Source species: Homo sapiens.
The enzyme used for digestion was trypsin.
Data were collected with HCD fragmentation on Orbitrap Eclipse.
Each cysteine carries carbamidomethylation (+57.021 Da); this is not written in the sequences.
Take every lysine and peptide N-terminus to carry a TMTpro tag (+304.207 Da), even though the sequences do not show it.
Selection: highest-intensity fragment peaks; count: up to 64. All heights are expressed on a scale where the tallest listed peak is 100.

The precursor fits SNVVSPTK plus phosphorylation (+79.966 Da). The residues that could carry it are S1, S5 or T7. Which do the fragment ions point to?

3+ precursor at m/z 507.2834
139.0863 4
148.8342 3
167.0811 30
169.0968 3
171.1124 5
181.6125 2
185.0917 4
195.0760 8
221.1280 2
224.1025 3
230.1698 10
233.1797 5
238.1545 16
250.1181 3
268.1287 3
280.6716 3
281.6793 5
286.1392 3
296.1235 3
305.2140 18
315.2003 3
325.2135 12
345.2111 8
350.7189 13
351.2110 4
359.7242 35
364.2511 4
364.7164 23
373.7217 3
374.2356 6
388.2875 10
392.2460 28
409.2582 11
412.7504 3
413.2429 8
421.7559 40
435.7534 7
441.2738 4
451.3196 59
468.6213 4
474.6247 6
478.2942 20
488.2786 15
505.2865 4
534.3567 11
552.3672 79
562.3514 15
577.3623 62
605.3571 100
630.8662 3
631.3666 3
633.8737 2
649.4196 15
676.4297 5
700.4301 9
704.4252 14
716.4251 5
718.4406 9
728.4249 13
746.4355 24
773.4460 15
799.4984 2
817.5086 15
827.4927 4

The answer is S5, corresponding to SNVVS[+79.9663]PTK. The fragment evidence, y3++ at 325.2135, y2 at 552.3672 and y3 at 649.4196, agrees with S5 but not with T7. A modification at S5 accounts for b1 at 392.2460, b3 at 605.3571 and b4 at 704.4252, whereas one at S1 does not.

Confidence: 99%
Ion assignments: 451.32 is y1, 552.37 is y2, 649.42 is y3, 325.21 is y3++, 392.25 is b1, 605.36 is b3, 704.43 is b4, 534.36 is y2-H2O, 718.44 is y4-H3PO4, 359.72 is y4-H3PO4++, 817.51 is y5-H3PO4, 409.26 is y5-H3PO4++, 488.28 is b2-H2O, 773.45 is b5-H3PO4, 364.25 is a1, 478.29 is a2, 577.36 is a3, 676.43 is a4, 474.62 is p-H3PO4+++, 305.21 is tag ion